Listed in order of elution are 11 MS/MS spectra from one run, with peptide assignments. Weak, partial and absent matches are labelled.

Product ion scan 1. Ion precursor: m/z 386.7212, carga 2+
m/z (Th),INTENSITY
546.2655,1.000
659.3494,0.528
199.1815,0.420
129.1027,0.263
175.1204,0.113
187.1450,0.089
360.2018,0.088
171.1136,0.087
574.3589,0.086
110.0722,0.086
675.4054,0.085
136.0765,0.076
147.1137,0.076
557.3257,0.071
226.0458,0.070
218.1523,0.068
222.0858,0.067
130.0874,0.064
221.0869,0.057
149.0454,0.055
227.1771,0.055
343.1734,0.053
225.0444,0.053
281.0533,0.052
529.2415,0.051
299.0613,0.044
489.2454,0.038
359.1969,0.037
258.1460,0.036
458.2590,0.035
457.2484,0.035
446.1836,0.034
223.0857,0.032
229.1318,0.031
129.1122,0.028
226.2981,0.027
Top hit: ILGENAR
Probability: 99%
Modified residues: none; Share of listed intensity explained: 60%; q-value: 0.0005; Taxon: Saccharomyces cerevisiae
Peak annotations:
| m/z | ion |
|---|---|
| 175.1204 | y(1) |
| 360.2018 | y(3) |
| 489.2454 | y(4) |
| 546.2655 | y(5) |
| 659.3494 | y(6) |
| 227.1771 | b(2) |
| 229.1318 | y(2)-NH3 |
| 343.1734 | y(3)-NH3 |
| 529.2415 | y(5)-NH3 |
| 199.1815 | a(2) |
| 171.1136 | internal-LG |

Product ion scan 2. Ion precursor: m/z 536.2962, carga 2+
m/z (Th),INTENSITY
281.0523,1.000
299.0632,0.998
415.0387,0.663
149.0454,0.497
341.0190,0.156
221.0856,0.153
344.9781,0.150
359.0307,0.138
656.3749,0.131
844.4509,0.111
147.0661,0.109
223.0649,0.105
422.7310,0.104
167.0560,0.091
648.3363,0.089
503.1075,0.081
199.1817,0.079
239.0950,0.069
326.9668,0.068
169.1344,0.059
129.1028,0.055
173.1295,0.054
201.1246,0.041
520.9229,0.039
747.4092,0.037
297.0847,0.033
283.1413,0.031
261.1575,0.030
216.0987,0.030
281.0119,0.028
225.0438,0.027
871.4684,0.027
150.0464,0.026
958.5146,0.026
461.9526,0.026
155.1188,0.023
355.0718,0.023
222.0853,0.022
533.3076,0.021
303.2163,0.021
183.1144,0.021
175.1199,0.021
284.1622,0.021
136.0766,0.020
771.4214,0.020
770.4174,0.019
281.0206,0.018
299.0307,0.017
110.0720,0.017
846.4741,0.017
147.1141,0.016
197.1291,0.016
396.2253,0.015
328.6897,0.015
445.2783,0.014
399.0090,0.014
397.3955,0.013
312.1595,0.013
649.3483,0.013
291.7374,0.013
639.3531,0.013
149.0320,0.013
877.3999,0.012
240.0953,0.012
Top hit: LSTNPNALNK
Probability: 90%
Modified residues: none; Share of listed intensity explained: 8%; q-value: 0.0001; Taxon: Saccharomyces cerevisiae
Peak annotations:
| m/z | ion |
|---|---|
| 147.1141 | y(1) |
| 261.1575 | y(2) |
| 445.2783 | y(4) |
| 656.3749 | y(6) |
| 328.6897 | y(6)(2+) |
| 770.4174 | y(7) |
| 871.4684 | y(8) |
| 201.1246 | b(2) |
| 129.1028 | y(1)-H2O |
| 639.3531 | y(6)-NH3 |
| 183.1144 | b(2)-H2O |
| 284.1622 | b(3)-H2O |
| 173.1295 | a(2) |

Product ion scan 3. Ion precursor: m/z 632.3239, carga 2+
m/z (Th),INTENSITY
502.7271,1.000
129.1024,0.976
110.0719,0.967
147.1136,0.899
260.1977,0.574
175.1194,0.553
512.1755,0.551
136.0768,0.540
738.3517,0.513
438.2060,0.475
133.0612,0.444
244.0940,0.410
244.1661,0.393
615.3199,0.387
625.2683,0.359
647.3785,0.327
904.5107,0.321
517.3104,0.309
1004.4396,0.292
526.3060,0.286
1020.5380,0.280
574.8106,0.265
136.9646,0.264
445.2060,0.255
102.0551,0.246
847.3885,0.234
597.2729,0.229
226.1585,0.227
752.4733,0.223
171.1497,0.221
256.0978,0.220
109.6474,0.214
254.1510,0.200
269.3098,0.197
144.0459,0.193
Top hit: DSGDHILHELK
Probability: 99%
Modified residues: none; Share of listed intensity explained: 54%; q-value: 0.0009; Taxon: Saccharomyces cerevisiae
Peak annotations:
| m/z | ion |
|---|---|
| 147.1136 | y(1) |
| 260.1977 | y(2) |
| 526.3060 | y(4) |
| 752.4733 | y(6) |
| 574.8106 | y(10)(2+) |
| 512.1755 | b(5) |
| 625.2683 | b(6) |
| 738.3517 | b(7) |
| 438.2060 | b(8)(2+) |
| 1004.4396 | b(9) |
| 502.7271 | b(9)(2+) |
| 129.1024 | y(1)-H2O |
| 102.0551 | immonium E |
| 110.0719 | immonium H |

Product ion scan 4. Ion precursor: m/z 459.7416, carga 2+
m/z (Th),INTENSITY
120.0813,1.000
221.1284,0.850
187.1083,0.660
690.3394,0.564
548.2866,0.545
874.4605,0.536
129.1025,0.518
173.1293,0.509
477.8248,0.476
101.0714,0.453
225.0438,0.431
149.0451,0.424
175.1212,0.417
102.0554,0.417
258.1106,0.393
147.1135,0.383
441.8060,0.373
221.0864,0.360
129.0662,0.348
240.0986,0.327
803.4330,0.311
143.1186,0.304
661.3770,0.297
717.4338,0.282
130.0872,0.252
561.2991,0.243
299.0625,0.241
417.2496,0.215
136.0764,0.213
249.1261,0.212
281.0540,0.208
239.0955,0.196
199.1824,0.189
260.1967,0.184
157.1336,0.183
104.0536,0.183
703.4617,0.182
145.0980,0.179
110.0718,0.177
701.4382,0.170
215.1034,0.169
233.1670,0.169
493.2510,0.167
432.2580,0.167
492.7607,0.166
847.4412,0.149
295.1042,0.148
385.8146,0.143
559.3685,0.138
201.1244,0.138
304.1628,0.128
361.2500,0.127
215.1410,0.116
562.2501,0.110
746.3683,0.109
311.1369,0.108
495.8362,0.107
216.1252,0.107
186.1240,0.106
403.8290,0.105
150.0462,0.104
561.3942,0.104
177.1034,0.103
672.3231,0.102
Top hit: AGELMIER
Probability: 99%
Modified residues: none; Share of listed intensity explained: 22%; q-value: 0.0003; Taxon: Saccharomyces cerevisiae
Peak annotations:
| m/z | ion |
|---|---|
| 175.1212 | y(1) |
| 304.1628 | y(2) |
| 417.2496 | y(3) |
| 548.2866 | y(4) |
| 661.3770 | y(5) |
| 847.4412 | y(7) |
| 129.0662 | b(2) |
| 258.1106 | b(3) |
| 240.0986 | b(3)-H2O |
| 101.0714 | a(2) |
| 102.0554 | immonium E |
| 104.0536 | immonium M |

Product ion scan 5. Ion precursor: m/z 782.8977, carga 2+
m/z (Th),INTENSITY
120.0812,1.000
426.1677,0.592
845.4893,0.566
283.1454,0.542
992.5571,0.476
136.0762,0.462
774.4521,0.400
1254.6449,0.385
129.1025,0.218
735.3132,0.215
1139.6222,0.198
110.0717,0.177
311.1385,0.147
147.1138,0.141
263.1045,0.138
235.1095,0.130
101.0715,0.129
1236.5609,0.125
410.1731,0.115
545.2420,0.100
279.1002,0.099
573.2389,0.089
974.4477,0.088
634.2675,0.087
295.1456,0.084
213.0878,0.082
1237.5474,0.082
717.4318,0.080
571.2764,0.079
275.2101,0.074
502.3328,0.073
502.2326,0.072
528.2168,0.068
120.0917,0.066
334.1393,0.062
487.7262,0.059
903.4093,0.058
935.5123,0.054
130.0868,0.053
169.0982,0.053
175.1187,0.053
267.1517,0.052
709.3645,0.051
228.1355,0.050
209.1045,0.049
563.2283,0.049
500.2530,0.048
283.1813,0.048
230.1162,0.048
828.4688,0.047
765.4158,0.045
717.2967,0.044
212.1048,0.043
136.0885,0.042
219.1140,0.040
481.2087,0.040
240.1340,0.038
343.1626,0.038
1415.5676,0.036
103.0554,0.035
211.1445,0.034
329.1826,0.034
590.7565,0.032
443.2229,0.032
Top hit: FYDFFAGSQNLKK
Probability: 99%
Modified residues: none; Share of listed intensity explained: 75%; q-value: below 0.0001; Taxon: Saccharomyces cerevisiae
Peak annotations:
| m/z | ion |
|---|---|
| 147.1138 | y(1) |
| 275.2101 | y(2) |
| 502.3328 | y(4) |
| 717.4318 | y(6) |
| 774.4521 | y(7) |
| 845.4893 | y(8) |
| 992.5571 | y(9) |
| 1139.6222 | y(10) |
| 1254.6449 | y(11) |
| 709.3645 | y(12)(2+) |
| 311.1385 | b(2) |
| 426.1677 | b(3) |
| 573.2389 | b(4) |
| 129.1025 | y(1)-H2O |
| 130.0868 | y(1)-NH3 |
| 828.4688 | y(8)-NH3 |
| 283.1454 | a(2) |
| 545.2420 | a(4) |
| 219.1140 | internal-FA |
| 228.1355 | internal-NL |
| 235.1095 | internal-DF-CO |
| 263.1045 | internal-DF |
| 267.1517 | internal-FF-CO |
| 279.1002 | internal-YD |
| 295.1456 | internal-FF |
| 410.1731 | internal-DFF |
| 481.2087 | internal-DFFA |
| 101.0715 | immonium Q |
| 120.0812 | immonium F |
| 136.0762 | immonium Y |

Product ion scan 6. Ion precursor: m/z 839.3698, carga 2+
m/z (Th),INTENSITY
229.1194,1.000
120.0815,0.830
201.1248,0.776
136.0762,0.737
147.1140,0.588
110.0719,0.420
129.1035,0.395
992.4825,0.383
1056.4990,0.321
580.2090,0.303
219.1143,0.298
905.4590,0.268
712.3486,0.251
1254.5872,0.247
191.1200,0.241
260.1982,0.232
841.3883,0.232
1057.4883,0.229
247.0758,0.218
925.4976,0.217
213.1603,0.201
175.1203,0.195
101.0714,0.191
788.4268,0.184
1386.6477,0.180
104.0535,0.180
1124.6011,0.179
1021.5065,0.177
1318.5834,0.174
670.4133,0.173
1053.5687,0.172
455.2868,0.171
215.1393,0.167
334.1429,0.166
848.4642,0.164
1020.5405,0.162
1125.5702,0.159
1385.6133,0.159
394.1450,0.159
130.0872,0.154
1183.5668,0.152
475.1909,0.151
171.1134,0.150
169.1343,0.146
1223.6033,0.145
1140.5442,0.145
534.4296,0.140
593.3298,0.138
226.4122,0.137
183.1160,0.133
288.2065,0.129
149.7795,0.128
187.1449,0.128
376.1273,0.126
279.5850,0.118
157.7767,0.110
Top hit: VEMDFSQEYM[+15.9949]NLR
Probability: 99%
Modified residues: oxidation on M10; Share of listed intensity explained: 45%; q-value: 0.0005; Taxon: Saccharomyces cerevisiae
Peak annotations:
| m/z | ion |
|---|---|
| 175.1203 | y(1) |
| 288.2065 | y(2) |
| 712.3486 | y(5) |
| 841.3883 | y(6) |
| 1056.4990 | y(8) |
| 1318.5834 | y(10) |
| 229.1194 | b(2) |
| 475.1909 | b(4) |
| 905.4590 | y(7)-CH4SO |
| 992.4825 | y(8)-CH4SO |
| 1254.5872 | y(10)-CH4SO |
| 201.1248 | a(2) |
| 394.1450 | internal-MDF |
| 101.0714 | immonium Q |
| 104.0535 | immonium M |
| 120.0815 | immonium F |
| 136.0762 | immonium Y |

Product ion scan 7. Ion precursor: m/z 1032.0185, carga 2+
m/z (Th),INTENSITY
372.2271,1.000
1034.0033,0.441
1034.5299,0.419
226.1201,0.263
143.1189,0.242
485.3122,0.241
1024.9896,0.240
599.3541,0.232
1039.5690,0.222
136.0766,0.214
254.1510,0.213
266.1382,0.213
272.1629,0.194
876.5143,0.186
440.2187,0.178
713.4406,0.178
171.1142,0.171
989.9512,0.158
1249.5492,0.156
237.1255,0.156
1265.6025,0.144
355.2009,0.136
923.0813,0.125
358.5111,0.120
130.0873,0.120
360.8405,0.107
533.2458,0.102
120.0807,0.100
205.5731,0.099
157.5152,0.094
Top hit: GLTYNDTM[+15.9949]LYYLNLPQK
Probability: 90%
Modified residues: oxidation on M8; Share of listed intensity explained: 50%; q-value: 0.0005; Taxon: Saccharomyces cerevisiae
Peak annotations:
| m/z | ion |
|---|---|
| 372.2271 | y(3) |
| 485.3122 | y(4) |
| 599.3541 | y(5) |
| 171.1142 | b(2) |
| 272.1629 | b(3) |
| 130.0873 | y(1)-NH3 |
| 355.2009 | y(3)-NH3 |
| 254.1510 | b(3)-H2O |
| 143.1189 | a(2) |
| 226.1201 | internal-PQ |
| 440.2187 | internal-LYY |
| 136.0766 | immonium Y |

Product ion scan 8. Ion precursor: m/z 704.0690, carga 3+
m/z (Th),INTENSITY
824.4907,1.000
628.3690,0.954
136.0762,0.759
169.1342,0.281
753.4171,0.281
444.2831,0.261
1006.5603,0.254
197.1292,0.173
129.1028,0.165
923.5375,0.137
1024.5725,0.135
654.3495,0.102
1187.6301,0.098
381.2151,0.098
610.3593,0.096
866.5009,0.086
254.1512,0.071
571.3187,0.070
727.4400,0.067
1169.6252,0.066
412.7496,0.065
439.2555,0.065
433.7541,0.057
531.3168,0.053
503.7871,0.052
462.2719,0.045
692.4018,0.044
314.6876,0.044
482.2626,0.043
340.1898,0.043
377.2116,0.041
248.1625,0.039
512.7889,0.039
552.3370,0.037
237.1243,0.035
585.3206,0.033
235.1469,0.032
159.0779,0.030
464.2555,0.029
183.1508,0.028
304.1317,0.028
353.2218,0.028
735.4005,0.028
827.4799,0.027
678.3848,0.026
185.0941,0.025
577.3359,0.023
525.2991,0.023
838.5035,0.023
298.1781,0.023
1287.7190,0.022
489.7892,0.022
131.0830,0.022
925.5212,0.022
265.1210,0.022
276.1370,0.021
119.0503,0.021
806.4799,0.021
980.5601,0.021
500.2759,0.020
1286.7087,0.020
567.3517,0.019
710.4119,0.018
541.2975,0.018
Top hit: DAKPIEVLGTYVPVPSPVTK
Probability: 99%
Modified residues: none; Share of listed intensity explained: 89%; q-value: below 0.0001; Taxon: Saccharomyces cerevisiae
Peak annotations:
| m/z | ion |
|---|---|
| 248.1625 | y(2) |
| 444.2831 | y(4) |
| 531.3168 | y(5) |
| 628.3690 | y(6) |
| 314.6876 | y(6)(2+) |
| 727.4400 | y(7) |
| 824.4907 | y(8) |
| 412.7496 | y(8)(2+) |
| 525.2991 | b(5) |
| 654.3495 | b(6) |
| 753.4171 | b(7) |
| 377.2116 | b(7)(2+) |
| 866.5009 | b(8) |
| 433.7541 | b(8)(2+) |
| 1024.5725 | b(10) |
| 512.7889 | b(10)(2+) |
| 1187.6301 | b(11) |
| 1286.7087 | b(12) |
| 129.1028 | y(1)-H2O |
| 610.3593 | y(6)-H2O |
| 710.4119 | y(7)-NH3 |
| 806.4799 | y(8)-H2O |
| 254.1512 | b(5)-H2O(2+) |
| 735.4005 | b(7)-H2O |
| 1006.5603 | b(10)-H2O |
| 503.7871 | b(10)-H2O(2+) |
| 1169.6252 | b(11)-H2O |
| 585.3206 | b(11)-H2O(2+) |
| 159.0779 | a(2) |
| 838.5035 | a(8) |
| 169.1342 | internal-VP-CO |
| 185.0941 | internal-PS |
| 197.1292 | internal-VP |
| 237.1243 | internal-TY-CO |
| 265.1210 | internal-TY |
| 298.1781 | internal-PVT |
| 340.1898 | internal-PIE |
| 381.2151 | internal-PVPS |
| 439.2555 | internal-PIEV |
| 482.2626 | internal-PSPVT |
| 577.3359 | internal-PVPSPV |
| 136.0762 | immonium Y |
| 1287.7190 | b(12) 13C |

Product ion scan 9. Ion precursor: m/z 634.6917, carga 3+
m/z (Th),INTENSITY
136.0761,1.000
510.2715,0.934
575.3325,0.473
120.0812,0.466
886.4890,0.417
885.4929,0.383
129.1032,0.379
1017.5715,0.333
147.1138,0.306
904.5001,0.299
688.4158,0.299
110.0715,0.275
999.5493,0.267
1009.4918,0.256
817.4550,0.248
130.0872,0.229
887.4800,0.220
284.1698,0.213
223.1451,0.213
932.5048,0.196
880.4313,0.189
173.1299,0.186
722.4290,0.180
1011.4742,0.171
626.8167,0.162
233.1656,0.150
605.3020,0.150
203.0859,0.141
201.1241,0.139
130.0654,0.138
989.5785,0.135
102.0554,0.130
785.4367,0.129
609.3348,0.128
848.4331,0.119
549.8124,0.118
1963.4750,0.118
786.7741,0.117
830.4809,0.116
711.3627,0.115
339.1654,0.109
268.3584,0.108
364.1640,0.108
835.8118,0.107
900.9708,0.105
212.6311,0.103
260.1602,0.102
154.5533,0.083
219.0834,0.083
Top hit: RAFSILESLYLVPEHK
Probability: 99%
Modified residues: none; Share of listed intensity explained: 68%; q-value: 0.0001; Taxon: Saccharomyces cerevisiae
Peak annotations:
| m/z | ion |
|---|---|
| 147.1138 | y(1) |
| 284.1698 | y(2) |
| 510.2715 | y(4) |
| 609.3348 | y(5) |
| 722.4290 | y(6) |
| 885.4929 | y(7) |
| 575.3325 | b(5) |
| 688.4158 | b(6) |
| 817.4550 | b(7) |
| 904.5001 | b(8) |
| 1017.5715 | b(9) |
| 129.1032 | y(1)-H2O |
| 130.0872 | y(1)-NH3 |
| 886.4890 | b(8)-H2O |
| 999.5493 | b(9)-H2O |
| 989.5785 | a(9) |
| 173.1299 | internal-SI-CO |
| 201.1241 | internal-SI |
| 364.1640 | internal-PEH |
| 102.0554 | immonium E |
| 110.0715 | immonium H |
| 120.0812 | immonium F |
| 136.0761 | immonium Y |

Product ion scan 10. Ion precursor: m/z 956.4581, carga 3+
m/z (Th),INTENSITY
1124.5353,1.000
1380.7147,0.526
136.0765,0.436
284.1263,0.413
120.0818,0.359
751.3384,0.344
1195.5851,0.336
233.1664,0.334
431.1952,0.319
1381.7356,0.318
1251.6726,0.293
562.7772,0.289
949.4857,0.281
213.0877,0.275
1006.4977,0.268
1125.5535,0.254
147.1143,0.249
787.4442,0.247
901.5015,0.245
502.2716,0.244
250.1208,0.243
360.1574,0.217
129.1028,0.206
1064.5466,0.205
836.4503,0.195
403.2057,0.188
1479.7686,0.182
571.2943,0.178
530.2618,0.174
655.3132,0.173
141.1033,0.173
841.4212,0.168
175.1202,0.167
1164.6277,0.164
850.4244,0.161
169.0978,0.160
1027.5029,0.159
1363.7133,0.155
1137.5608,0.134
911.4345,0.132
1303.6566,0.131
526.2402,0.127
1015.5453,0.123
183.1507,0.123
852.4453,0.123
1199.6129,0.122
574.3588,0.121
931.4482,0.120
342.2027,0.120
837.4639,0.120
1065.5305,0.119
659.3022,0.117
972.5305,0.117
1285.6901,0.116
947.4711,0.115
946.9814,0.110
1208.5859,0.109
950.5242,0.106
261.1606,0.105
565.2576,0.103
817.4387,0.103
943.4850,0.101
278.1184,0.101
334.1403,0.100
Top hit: NYSDKDIIGMATYSIAPGEAAQYFNK
Probability: 90%
Modified residues: none; Share of listed intensity explained: 41%; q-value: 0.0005; Taxon: Saccharomyces cerevisiae
Peak annotations:
| m/z | ion |
|---|---|
| 147.1143 | y(1) |
| 261.1606 | y(2) |
| 571.2943 | y(4) |
| 841.4212 | y(7) |
| 1027.5029 | y(9) |
| 1124.5353 | y(10) |
| 562.7772 | y(10)(2+) |
| 1195.5851 | y(11) |
| 931.4482 | y(17)(2+) |
| 278.1184 | b(2) |
| 949.4857 | b(8) |
| 1006.4977 | b(9) |
| 1208.5859 | b(11) |
| 655.3132 | b(12)(2+) |
| 129.1028 | y(1)-H2O |
| 1064.5466 | y(20)-NH3(2+) |
| 250.1208 | a(2) |
| 284.1263 | internal-PGE |
| 342.2027 | internal-DII |
| 120.0818 | immonium F |
| 136.0765 | immonium Y |

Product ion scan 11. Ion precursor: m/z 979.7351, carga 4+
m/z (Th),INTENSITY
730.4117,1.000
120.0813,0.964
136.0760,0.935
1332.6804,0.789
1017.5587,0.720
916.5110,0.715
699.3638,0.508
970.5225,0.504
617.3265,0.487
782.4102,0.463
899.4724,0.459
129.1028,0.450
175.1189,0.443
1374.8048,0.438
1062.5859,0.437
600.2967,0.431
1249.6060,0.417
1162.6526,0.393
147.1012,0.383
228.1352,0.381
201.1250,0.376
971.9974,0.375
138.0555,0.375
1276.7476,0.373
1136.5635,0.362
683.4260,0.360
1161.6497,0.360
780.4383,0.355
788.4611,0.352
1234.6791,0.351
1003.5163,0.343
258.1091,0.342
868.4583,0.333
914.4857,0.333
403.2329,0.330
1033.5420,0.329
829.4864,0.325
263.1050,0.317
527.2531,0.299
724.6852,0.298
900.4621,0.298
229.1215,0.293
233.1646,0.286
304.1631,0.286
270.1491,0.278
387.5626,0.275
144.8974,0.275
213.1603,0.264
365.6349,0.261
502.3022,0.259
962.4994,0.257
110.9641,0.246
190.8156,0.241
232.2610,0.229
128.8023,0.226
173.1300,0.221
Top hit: TGNVDLVTVAMNM[+15.9949]YTQGVSPNLDFSDLTSVLDVVER
Probability: 65%
Lower-ranked matches: TGNVDLVTVAM[+15.9949]NMYTQGVSPNLDFSDLTSVLDVVER 25%
The doubt is over which residue is modified.
Taxon: Saccharomyces cerevisiae
Peak annotations (top candidate):
| m/z | ion |
|---|---|
| 175.1189 | y(1) |
| 304.1631 | y(2) |
| 403.2329 | y(3) |
| 502.3022 | y(4) |
| 617.3265 | y(5) |
| 730.4117 | y(6) |
| 829.4864 | y(7) |
| 916.5110 | y(8) |
| 1017.5587 | y(9) |
| 1332.6804 | y(12) |
| 1003.5163 | y(18)(2+) |
| 600.2967 | b(6) |
| 699.3638 | b(7) |
| 899.4724 | b(9) |
| 970.5225 | b(10) |
| 1136.5635 | y(21)-H2O(2+) |
| 782.4102 | b(8)-H2O |
| 173.1300 | internal-VT-CO |
| 201.1250 | internal-VT |
| 213.1603 | internal-LV |
| 228.1352 | internal-NL |
| 263.1050 | internal-DF |
| 120.0813 | immonium F |
| 136.0760 | immonium Y |

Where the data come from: Organism(s): Saccharomyces cerevisiae. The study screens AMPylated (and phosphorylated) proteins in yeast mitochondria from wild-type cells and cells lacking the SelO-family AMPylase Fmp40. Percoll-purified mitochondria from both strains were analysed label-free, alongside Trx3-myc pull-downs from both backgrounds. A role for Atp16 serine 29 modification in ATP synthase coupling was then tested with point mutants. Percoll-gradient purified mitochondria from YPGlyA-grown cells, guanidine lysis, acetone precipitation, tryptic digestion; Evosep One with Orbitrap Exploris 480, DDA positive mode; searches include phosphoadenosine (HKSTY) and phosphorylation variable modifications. Recorded for this sample: material: mitochondria; genotype: wild type; method: Orbitrap Exploris 480, DDA positive mode. Protease: trypsin. Precursors were fragmented using HCD.